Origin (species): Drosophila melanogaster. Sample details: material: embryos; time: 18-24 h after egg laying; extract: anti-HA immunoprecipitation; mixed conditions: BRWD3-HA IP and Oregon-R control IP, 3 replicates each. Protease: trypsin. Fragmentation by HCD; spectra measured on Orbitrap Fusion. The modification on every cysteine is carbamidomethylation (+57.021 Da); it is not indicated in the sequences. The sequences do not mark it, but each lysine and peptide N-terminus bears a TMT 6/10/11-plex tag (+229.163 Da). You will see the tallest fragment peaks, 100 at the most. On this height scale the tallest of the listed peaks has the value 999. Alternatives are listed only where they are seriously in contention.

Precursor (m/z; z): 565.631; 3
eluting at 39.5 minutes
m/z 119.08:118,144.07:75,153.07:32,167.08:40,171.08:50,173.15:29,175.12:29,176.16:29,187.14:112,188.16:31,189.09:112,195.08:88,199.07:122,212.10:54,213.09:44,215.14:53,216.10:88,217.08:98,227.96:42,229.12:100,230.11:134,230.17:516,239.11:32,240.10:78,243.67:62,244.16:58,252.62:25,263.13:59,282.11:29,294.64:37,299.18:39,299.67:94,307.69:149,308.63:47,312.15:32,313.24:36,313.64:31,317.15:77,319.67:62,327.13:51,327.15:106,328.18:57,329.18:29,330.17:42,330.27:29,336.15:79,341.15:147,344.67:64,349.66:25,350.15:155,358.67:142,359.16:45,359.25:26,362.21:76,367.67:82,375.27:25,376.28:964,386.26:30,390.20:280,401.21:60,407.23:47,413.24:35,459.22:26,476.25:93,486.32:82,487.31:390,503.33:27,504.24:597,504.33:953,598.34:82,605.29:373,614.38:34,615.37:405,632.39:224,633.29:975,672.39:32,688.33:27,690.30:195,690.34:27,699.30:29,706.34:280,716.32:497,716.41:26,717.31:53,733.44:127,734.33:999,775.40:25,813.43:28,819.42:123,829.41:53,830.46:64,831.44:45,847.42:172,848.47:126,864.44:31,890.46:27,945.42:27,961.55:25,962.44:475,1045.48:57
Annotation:
mz,ion
376.28,y1
504.33,y2
632.39,y3
733.44,y4
848.47,y5
961.55,y6
390.20,b1
504.24,b2
633.29,b3
734.33,b4
847.42,b5
962.44,b6
359.25,y1-NH3
486.32,y2-H2O
487.31,y2-NH3
244.16,y2-NH3^2
614.38,y3-H2O
615.37,y3-NH3
716.41,y4-NH3
830.46,y5-H2O
831.44,y5-NH3
716.32,b4-H2O
717.31,b4-NH3
829.41,b5-H2O
945.42,b6-NH3
1045.48,b7-H2O
362.21,a1
476.25,a2
605.29,a3
706.34,a4
819.42,a5
187.14,internal-TL-CO
189.09,internal-DT-CO
199.07,internal-DT-H2O
212.10,internal-TQ-H2O
215.14,internal-TL
217.08,internal-DT
229.12,internal-LD
230.11,internal-TQ
312.15,internal-TLD-H2O
330.17,internal-TLD
230.17,whole tag
Peptide call: CNETLDTQQK
Match probability: 0.99
Chemical formula: C64[13C]8H121N17[15N]2O25S
Matched intensity: 75%
Bonds covered: 9 of 9
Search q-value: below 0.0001
Neutral mass: 1693.871 Da